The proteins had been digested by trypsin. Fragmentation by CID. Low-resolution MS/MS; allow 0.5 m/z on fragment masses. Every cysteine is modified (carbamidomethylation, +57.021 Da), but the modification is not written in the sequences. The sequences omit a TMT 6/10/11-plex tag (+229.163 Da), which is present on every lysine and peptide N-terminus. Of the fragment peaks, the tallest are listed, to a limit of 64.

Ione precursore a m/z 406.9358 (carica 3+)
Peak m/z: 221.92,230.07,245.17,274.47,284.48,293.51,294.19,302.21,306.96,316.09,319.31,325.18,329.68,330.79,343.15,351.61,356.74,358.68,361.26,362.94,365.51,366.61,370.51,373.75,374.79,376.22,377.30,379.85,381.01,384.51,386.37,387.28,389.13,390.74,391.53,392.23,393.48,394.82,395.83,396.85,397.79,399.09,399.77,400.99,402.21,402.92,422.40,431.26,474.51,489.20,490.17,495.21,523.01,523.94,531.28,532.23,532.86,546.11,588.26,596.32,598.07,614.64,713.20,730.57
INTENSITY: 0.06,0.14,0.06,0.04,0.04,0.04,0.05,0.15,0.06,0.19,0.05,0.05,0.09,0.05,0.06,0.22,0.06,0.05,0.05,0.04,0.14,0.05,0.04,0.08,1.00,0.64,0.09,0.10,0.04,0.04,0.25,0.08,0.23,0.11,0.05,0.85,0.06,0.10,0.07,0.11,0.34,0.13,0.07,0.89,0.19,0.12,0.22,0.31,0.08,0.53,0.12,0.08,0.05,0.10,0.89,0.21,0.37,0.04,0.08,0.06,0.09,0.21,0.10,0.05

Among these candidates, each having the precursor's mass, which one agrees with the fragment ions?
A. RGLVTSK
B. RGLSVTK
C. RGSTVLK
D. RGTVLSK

C, that is, RGSTVLK. Matches among the b and y ions: 5 for A, 5 for B, 11 for C and 5 for D.

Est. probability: 90%
Interpreted peaks: b4(2+) (316.09), y1 (376.22), y1+i (377.30), b1 (386.37), b1+i (387.28), y5(2+) (389.13), p-H2O(3+) (400.99), b6(2+) (422.40), y2 (489.20), y2+i (490.17), y3 (588.26)